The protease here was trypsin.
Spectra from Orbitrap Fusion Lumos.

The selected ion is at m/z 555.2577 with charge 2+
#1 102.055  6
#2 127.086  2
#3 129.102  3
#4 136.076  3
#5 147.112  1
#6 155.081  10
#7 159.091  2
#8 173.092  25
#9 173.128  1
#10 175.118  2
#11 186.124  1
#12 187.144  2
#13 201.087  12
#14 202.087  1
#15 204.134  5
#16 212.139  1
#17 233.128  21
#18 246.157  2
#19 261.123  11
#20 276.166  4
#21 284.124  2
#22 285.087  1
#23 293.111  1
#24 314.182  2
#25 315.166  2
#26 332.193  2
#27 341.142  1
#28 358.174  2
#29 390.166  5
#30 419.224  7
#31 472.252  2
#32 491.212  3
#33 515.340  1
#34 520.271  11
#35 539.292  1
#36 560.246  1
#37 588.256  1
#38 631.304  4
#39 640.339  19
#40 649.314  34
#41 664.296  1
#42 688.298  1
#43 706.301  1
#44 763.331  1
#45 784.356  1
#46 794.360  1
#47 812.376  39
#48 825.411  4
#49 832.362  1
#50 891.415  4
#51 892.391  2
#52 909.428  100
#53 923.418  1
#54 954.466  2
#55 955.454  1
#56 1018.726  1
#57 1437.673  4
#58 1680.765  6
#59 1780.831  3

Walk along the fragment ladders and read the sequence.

The precursor at m/z 555.2577, charge 2+, has a neutral mass of 1108.501 Da.

The y ions, taken from the C-terminus, build up from water plus a proton (19.018):
y1 147.112: +128.094 = K
y2 204.134: +57.022 = G
y3 332.193: +128.059 = Q
y4 419.224: +87.031 = S
y5 520.271: +101.047 = T
y6 649.314: +129.043 = E
y7 812.376: +163.062 = Y
y8 909.428: +97.052 = P
Delta mass, final y ion to intact peptide (MH+): 200.08 = a mass that would fit A + E

So far the sequence reads {200.08}PYETSQGK, with masses in place of the unread parts.

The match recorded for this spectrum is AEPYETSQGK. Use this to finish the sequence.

AE weighs 200.080, for the gap of 200.08.
Whole peptide: calculated 1108.504 Da, measured 1108.501.

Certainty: 0.99
Peak assignments:
mz,ion
909.43,y8
812.38,y7
649.31,y6
173.09,a2
233.13,internal PY-CO
201.09,b2
520.27,y5
261.12,internal PY
419.22,y4
102.06,imm E
390.17,internal EPY
204.13,y2
631.30,y6-H2O
891.42,y8-H2O
491.21,internal PYET
136.08,imm Y
129.10,y1-H2O
315.17,y3-NH3
332.19,y3
314.18,y3-H2O
147.11,y1
186.12,y2-H2O
293.11,internal YE
706.30,internal PYETSQ
794.36,y7-H2O
Another precursor seems to contribute: GPEGQPAPEAR [z=2] - b2 155.08, y1 175.12, y2 246.16, b3 284.12, b4 341.14, y4 472.25, y6 640.34, y9 954.47